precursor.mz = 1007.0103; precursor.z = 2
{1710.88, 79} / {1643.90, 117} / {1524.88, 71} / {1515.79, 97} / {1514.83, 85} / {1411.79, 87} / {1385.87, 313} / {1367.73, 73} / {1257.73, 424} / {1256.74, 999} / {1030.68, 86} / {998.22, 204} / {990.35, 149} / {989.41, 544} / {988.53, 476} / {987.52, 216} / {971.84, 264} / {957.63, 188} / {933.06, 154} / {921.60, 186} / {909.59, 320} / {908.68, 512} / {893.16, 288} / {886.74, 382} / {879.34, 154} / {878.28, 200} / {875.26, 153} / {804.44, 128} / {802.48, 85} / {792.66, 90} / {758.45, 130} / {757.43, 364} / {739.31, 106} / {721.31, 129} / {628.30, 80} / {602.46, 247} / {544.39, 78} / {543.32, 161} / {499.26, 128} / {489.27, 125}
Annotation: 489.27 = y(4)+ | 602.46 = y(5)+ +I | 802.48 = y(7)+ +TV | 1030.68 = y(9)+ +NN | 1256.74 = y(11)+ +PE | 1385.87 = y(12)+ +E | 1514.83 = y(13)+ +E | 1643.90 = y(14)+ +E | 886.74 = y(15)++ +K | 499.26 = b(4)+ | 628.30 = b(5)+ +E | 757.43 = b(6)+ +E | 1411.79 = b(12)+ | 1524.88 = b(13)+ +I | 1710.88 = b(14)+ +E[+57.0215] | 1367.73 = y(12)-H2O+ | 739.31 = b(6)-H2O+ | 998.22 = parent-H2O++ | 758.45 = b(6)+ isotope | 1257.73 = y(11)+ isotope | 1515.79 = y(13)+ isotope
Assignment: IQKEEEPENNTVIE[+57.0215]GVK
Posterior probability: 0.75
Alternatives: another sequence or form (prob. 0.25)
Measured neutral mass: 2012.006 Da

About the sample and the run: Material from Saccharomyces cerevisiae was analysed. Sample details: material: Snf2-GFP affinity purification; extract: GFP nanobody pull-down, in-gel trypsin digest. Proteins were cut into peptides with trypsin. The instrument was Orbitrap Fusion. Fragments were measured at unit resolution, so match them within 0.5 m/z.